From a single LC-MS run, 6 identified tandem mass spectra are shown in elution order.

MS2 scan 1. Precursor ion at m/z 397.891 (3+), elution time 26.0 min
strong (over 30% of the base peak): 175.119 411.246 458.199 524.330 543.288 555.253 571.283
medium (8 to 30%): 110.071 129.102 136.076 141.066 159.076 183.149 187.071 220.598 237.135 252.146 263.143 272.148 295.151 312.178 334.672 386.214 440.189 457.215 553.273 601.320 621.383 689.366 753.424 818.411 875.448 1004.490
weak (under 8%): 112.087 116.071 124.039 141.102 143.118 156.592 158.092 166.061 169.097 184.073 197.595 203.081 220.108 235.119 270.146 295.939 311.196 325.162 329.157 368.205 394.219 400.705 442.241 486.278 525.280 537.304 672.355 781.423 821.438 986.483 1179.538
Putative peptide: EGRDIPIVHR (near certain, 99%)
Theoretical neutral mass: 1190.6520 Da; Backbone bonds with an ion: 7 of 9; Taxon: Homo sapiens
Assignments: y1 at 175.119 | y2 at 312.178 | y2²⁺ at 156.592 | y3 at 411.246 | y4 at 524.330 | y5 at 621.383 | y5²⁺ at 311.196 | b2 at 187.071 | b4 at 458.199 | b5 at 571.283 | b6²⁺ at 334.672 | b7 at 781.423 | y1-NH3 at 158.092 | y2-NH3 at 295.151 | y3-NH3 at 394.219 | b3-H2O at 325.162 | b4-H2O at 440.189 | b4-H2O²⁺ at 220.598 | b5-H2O at 553.273 | a2 at 159.076 | a5 at 543.288 | a7 at 753.424 | int(VH) at 237.135 | int(GRD) at 329.157 | int(GRDI) at 442.241 | imm(H) at 110.071 | imm(R-NH3) at 112.087

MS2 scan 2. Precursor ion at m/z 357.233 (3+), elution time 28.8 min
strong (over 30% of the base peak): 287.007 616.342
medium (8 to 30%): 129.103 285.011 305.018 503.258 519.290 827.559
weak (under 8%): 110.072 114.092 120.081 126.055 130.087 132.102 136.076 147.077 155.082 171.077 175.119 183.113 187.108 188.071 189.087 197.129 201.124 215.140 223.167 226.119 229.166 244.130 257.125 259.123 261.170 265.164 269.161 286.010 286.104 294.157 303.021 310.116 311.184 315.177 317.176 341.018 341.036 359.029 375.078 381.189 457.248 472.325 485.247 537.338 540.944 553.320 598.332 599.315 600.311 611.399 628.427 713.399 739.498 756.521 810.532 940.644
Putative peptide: EIAKRLALR (very likely, 90%)
Theoretical neutral mass: 1068.6768 Da; Backbone bonds with an ion: 6 of 8; Taxon: Homo sapiens
Assignments: y1 at 175.119 | y4 at 472.325 | y5 at 628.427 | y6 at 756.521 | y7 at 827.559 | y8 at 940.644 | y5-NH3 at 611.399 | y6-NH3 at 739.498 | y7-NH3 at 810.532 | a2 at 215.140

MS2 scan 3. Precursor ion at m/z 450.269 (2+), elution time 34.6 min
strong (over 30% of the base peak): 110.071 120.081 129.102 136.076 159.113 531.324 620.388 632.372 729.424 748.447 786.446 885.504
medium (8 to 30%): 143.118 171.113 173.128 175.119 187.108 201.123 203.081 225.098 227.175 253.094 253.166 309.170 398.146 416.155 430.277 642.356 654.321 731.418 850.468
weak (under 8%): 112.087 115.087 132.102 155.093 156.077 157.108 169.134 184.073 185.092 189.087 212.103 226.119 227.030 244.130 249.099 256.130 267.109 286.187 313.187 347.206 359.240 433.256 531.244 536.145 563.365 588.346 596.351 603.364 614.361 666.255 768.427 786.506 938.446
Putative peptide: IGPTTARAL (near certain, 99%)
Theoretical neutral mass: 898.5236 Da; Backbone bonds with an ion: 7 of 8; Taxon: Homo sapiens
Assignments: y1 at 132.102 | y3 at 359.240 | y4 at 430.277 | y5 at 531.324 | y6 at 632.372 | y7 at 729.424 | y8 at 786.446 | b2 at 171.113 | y6-H2O at 614.361 | a2 at 143.118 | int(GPT) at 256.130 | imm(R-NH3) at 112.087
Probable co-eluting peptide: SVYDHQGIFKR (3+), giving y1 at 175.119 | b2 at 187.108 | y4 at 563.365 | y5 at 620.388 | y6 at 748.447 | y7 at 885.504

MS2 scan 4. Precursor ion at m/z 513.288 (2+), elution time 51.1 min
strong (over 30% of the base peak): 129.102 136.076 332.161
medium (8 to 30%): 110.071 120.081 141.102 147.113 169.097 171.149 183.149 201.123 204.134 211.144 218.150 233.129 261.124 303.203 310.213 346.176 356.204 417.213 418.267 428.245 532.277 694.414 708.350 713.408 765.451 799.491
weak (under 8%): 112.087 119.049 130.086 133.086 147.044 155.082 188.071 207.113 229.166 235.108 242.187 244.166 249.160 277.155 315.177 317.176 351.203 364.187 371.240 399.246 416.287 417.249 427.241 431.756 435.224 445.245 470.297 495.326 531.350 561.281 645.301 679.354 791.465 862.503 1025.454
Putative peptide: YPAYISIKA (near certain, 99%)
Theoretical neutral mass: 1024.5593 Da; Backbone bonds with an ion: 6 of 8; Taxon: Homo sapiens
Assignments: y2 at 218.150 | y4 at 418.267 | y5 at 531.350 | y6 at 694.414 | y7 at 765.451 | y8 at 862.503 | y8²⁺ at 431.756 | b2 at 261.124 | b3 at 332.161 | y2-NH3 at 201.123 | a2 at 233.129 | int(YIS-H2O) at 346.176 | int(YIS) at 364.187 | int(AYIS) at 435.224 | int(PAYI) at 445.245 | int(PAYIS) at 532.277 | imm(Y) at 136.076

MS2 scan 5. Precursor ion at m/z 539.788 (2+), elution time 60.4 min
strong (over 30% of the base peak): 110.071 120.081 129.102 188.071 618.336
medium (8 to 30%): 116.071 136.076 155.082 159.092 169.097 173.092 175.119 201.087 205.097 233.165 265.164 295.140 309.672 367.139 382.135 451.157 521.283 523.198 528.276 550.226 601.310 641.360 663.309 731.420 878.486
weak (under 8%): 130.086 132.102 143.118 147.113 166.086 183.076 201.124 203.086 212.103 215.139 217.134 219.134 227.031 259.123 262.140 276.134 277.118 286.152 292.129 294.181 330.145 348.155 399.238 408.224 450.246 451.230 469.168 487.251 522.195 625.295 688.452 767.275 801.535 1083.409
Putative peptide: EAFLPAFQR (near certain, 99%)
Theoretical neutral mass: 1077.5607 Da; Backbone bonds with an ion: 6 of 8; Taxon: Homo sapiens
Assignments: y1 at 175.119 | y3 at 450.246 | y4 at 521.283 | y5 at 618.336 | y5²⁺ at 309.672 | y6 at 731.420 | y7 at 878.486 | b2 at 201.087 | b3 at 348.155 | y2-NH3 at 286.152 | y5-NH3 at 601.310 | b2-H2O at 183.076 | b3-H2O at 330.145 | a2 at 173.092 | int(PA) at 169.097 | int(FQ) at 276.134 | imm(F) at 120.081

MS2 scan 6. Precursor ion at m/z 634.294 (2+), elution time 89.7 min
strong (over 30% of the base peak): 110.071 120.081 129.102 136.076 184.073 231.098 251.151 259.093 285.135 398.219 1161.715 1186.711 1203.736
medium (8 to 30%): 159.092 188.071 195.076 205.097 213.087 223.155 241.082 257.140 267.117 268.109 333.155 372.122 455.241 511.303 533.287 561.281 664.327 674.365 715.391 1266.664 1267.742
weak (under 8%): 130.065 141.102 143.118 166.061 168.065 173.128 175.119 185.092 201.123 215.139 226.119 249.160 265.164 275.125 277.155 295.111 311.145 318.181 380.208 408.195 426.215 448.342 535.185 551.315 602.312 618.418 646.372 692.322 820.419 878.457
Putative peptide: EEMYLFHIW (near certain, 99%)
Theoretical neutral mass: 1266.5743 Da; Backbone bonds with an ion: 7 of 8; Taxon: Homo sapiens
Assignments: y1 at 205.097 | y2 at 318.181 | y3 at 455.241 | y4 at 602.312 | y5 at 715.391 | y6 at 878.457 | b2 at 259.093 | b2-H2O at 241.082 | b3-H2O at 372.122 | b4-H2O at 535.185 | a2 at 231.098 | int(LFH) at 398.219 | int(MYL) at 408.195 | int(LFHI) at 511.303 | int(YLFH) at 561.281 | imm(H) at 110.071 | imm(F) at 120.081 | imm(Y) at 136.076 | imm(W) at 159.092

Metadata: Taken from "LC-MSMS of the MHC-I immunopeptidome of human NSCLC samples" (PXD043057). The sample material stems from Homo sapiens. Proteogenomic study of the MHC class I immunopeptidome of primary non-small cell lung cancer tumors, using sample-specific RNA-seq databases to identify MHC I-associated peptides and classify them as mutated or unmutated tumor antigens. All runs are tumor samples from individual patients, some injected twice, with no treatment or control groups. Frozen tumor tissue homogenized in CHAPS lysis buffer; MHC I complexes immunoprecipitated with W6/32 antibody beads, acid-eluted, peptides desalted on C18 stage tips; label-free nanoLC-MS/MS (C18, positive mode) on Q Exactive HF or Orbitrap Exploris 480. Keep in mind that nobody digested this sample with a protease before measuring it.